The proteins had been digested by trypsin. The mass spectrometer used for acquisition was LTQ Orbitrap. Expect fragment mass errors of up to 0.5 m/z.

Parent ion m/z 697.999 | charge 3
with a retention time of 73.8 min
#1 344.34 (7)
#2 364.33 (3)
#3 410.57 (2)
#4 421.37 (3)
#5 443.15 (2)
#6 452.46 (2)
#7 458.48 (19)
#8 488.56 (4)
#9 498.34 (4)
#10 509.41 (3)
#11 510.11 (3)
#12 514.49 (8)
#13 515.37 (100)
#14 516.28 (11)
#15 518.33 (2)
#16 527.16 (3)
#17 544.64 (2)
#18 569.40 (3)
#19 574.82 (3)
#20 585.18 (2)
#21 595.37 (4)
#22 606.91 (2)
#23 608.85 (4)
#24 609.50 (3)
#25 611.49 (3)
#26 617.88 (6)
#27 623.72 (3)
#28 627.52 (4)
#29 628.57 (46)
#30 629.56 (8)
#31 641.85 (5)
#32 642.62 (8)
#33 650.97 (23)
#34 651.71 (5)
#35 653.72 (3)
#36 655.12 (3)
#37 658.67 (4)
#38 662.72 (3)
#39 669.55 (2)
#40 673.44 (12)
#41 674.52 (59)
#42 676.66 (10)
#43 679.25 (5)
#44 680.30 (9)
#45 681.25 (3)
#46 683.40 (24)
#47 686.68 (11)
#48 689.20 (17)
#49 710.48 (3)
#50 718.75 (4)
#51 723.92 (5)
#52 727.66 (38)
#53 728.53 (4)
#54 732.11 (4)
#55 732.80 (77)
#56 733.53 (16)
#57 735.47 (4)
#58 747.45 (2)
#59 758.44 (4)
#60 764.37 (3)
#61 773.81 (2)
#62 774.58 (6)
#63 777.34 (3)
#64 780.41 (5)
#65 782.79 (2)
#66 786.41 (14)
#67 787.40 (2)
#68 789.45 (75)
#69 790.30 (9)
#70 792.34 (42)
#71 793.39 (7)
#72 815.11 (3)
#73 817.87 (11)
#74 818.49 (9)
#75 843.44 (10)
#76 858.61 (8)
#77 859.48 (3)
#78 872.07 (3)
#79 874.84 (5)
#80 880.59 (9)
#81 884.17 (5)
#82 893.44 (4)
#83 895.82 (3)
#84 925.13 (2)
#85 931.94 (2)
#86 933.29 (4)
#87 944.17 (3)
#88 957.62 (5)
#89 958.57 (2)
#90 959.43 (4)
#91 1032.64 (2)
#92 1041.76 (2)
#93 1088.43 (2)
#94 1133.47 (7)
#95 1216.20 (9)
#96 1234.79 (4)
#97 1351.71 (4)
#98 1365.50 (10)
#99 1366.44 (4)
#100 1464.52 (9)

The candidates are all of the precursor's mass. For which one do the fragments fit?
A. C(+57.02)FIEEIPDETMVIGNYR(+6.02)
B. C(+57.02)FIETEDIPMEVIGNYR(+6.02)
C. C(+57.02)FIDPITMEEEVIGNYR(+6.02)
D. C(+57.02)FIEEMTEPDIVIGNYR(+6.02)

C(+57.02)FIEEIPDETMVIGNYR(+6.02), labeled A.

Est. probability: 99%
Ions assigned: y2 (344.34), y3 (458.48), y4 (515.37), y5 (628.57), y6 (727.66), y7 (858.61), y11 2+ (650.97), b3 (421.37), b5 (679.25), b6 (792.34), b9 (1133.47), b11 (1365.50), b11 2+ (683.40), b12 (1464.52), b12 2+ (732.80), b13 2+ (789.45), b14 2+ (817.87), b11-H2O 2+ (674.52), y4 iso1 (516.28), y5 iso1 (629.56), y6 iso1 (728.53), b6 iso1 (793.39), y7 iso1 (859.48), b11 iso1 (1366.44)